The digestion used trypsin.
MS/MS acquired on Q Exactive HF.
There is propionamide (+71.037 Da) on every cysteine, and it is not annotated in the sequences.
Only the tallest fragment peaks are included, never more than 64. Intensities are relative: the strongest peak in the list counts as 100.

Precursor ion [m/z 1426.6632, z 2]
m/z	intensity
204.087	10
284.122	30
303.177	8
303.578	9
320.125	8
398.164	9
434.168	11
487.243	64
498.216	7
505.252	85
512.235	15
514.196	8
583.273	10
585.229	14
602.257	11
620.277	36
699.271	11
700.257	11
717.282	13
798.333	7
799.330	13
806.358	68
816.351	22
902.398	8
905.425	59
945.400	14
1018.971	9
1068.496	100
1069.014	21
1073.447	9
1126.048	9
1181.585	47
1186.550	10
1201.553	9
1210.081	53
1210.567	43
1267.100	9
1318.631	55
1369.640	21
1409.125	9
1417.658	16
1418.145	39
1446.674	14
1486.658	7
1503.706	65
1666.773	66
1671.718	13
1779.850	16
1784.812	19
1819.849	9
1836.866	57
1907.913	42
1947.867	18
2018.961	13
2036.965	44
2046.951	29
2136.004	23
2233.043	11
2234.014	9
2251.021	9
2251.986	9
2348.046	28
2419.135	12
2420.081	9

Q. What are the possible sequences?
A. DGFNPADVEAGLYGQHLYVWDW(+15.99)QR
Probability: 0.90

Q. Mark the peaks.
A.
| m/z | ion |
|---|---|
| 1068.50 | y(7) |
| 505.25 | y(3) |
| 806.36 | y(5) |
| 1666.77 | y(12) |
| 1503.71 | y(11) |
| 487.24 | y(3)-H2O |
| 905.43 | y(6) |
| 1836.87 | y(14) |
| 1318.63 | y(9) |
| 1210.08 | y(20)++ |
| 1181.59 | y(8) |
| 2036.97 | y(16) |
| 1907.91 | y(15) |
| 1418.15 | p-NH3++ |
| 620.28 | y(4) |
| 284.12 | internal-PAD |
| 2046.95 | b(19) |
| 2348.05 | b(21) |
| 2136.00 | y(17) |
| 816.35 | b(8) |
| 1784.81 | b(17) |
| 1947.87 | b(18) |
| 1417.66 | p-H2O++ |
| 1779.85 | y(13) |
| 512.24 | internal-PADVE |
| 585.23 | b(6)-NH3 |
| 945.40 | b(9) |
| 1446.67 | y(10) |
| 717.28 | b(7) |
| 799.33 | b(8)-NH3 |
| 1671.72 | b(16) |
| 2018.96 | y(16)-H2O |
| 2419.14 | y(20) |
| 700.26 | b(7)-NH3 |
| 602.26 | b(6) |
| 2233.04 | b(20) |
| 699.27 | b(7)-H2O |
| 434.17 | b(4) |
| 583.27 | internal-PADVEA |
| 1186.55 | b(12) |
| 2234.01 | y(18)-NH3 |
| 1073.45 | b(11) |
| 1267.10 | y(21)++ |
| 1819.85 | y(14)-NH3 |
| 2251.02 | y(18) |
| 1018.97 | y(16)++ |
| 398.16 | internal-NPAD |
| 1201.55 | y(20)-NH3++ |
| 1126.05 | y(18)++ |
| 514.20 | b(5)-NH3 |
| 320.13 | b(3) |
| 303.18 | y(2) |
| 1486.66 | y(11)-NH3 |
| 798.33 | b(8)-H2O |

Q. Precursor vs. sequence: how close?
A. We calculate m/z 1426.6568, so the error is +4.5 ppm.